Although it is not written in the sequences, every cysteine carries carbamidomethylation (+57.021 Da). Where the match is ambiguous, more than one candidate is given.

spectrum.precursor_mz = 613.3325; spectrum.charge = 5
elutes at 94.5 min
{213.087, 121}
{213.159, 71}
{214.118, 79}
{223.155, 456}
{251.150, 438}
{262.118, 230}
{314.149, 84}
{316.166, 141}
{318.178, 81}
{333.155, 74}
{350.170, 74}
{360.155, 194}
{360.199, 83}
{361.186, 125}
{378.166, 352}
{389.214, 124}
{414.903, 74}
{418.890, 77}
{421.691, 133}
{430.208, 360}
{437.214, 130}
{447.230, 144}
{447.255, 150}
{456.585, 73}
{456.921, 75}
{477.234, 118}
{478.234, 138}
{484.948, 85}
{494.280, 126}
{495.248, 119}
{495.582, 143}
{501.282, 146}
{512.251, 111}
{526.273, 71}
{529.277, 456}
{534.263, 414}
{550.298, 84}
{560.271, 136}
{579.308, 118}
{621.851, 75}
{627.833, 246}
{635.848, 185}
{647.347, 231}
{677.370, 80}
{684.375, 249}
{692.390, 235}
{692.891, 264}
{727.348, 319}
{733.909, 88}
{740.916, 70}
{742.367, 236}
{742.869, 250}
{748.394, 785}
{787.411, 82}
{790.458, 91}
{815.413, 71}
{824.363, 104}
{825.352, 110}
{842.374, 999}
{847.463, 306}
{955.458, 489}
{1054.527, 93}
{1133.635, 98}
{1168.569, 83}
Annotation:
m/z 318.178: y3 +GNK
m/z 389.214: y4 +A
m/z 526.273: y5 +H
m/z 727.348: y8 +GGS
m/z 842.374: y9 +N[Deamidated]
m/z 421.691: y9^2+
m/z 955.458: y10 +I
m/z 478.234: y10^2+
m/z 1054.527: y11 +V
m/z 1168.569: y12 +N
m/z 742.367: y15^2+ +PAF
m/z 495.248: y15^3+
m/z 251.150: b2 +HI
m/z 437.214: b4 +AD
m/z 550.298: b5 +L
m/z 815.413: b8 +AGH
m/z 579.308: b11^2+ +KDV
m/z 635.848: b12^2+ +I
m/z 692.390: b13^2+ +L
m/z 740.916: b14^2+ +P
m/z 494.280: b14^3+
m/z 790.458: b15^2+ +V
m/z 824.363: y9-H2O
m/z 825.352: y9-NH3
m/z 223.155: a2
m/z 213.159: internal VI
m/z 214.118: internal NV
m/z 262.118: internal FN
m/z 316.166: internal PAF
m/z 333.155: internal AFN
m/z 361.186: internal FNV
m/z 430.208: internal PAFN
m/z 529.277: internal PAFNV
m/z 495.582: y15^3+ iso1
m/z 692.891: b13^2+ iso1
m/z 742.869: y15^2+ iso1
Call: HIADLAGHKDVILPVPAFNVIN[Deamidated]GGSHAGNK
Match probability: 90%
Molecular formula: C137H216N40O40
Calculated mass: 3061.6098 Da
Precursor error: +5.3 ppm
Explained intensity: 61%

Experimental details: Material from Dicentrarchus labrax was analysed. Sample conditions: material: liver; time: 85 days of feeding. Protease: trypsin. The measurements were made on Q Exactive.